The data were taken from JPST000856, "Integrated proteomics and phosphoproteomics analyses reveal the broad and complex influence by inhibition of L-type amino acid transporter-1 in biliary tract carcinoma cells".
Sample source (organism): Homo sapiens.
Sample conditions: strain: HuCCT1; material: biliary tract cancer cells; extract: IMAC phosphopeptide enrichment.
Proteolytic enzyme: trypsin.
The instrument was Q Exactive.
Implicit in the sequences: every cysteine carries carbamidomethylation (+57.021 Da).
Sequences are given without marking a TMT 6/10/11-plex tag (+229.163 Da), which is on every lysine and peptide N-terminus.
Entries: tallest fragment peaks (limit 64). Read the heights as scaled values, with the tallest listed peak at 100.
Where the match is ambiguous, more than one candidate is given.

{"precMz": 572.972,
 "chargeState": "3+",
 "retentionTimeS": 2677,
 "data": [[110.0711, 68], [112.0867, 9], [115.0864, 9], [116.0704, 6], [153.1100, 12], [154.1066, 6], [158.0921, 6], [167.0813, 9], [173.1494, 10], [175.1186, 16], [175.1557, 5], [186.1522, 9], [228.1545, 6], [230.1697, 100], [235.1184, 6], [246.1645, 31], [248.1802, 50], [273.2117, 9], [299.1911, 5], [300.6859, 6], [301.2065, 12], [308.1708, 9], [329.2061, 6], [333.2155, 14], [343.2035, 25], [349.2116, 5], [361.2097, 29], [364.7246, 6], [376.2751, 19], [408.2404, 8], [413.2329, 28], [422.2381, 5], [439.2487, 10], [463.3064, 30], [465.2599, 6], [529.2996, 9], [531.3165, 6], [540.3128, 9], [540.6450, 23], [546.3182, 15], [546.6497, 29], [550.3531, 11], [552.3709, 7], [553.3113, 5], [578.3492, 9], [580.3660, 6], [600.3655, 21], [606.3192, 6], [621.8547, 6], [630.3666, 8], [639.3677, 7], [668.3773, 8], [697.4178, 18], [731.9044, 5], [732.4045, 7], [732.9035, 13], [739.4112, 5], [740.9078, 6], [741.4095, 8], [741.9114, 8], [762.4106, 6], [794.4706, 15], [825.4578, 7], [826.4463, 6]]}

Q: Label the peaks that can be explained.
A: y(1) +K (376.2751); y(2) +S (463.3064); y(3) +H (600.3655); y(3)++ (300.6859); y(4) +P (697.4178); y(4)++ (349.2116); y(5) +P (794.4706); b(1) +M (361.2097); b(3) +PA (529.2996); b(4)++ +R (343.2035); b(4)-NH3 (668.3773); b(5)-NH3 (739.4112); b(6)-H3PO4 (825.4578); b(6)-H3PO4++ (413.2329); a(1) (333.2155); parent-H3PO4+++ (540.3128); Imm-H (110.0711); Imm-R-NH3 (112.0867); tag ion (230.1697)

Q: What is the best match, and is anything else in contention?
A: MPARAS(ph)PPHSK
Certainty: 99%

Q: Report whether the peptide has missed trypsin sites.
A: 1 found, after R4.

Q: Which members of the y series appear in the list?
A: y1, y2, y3, y4 and y5.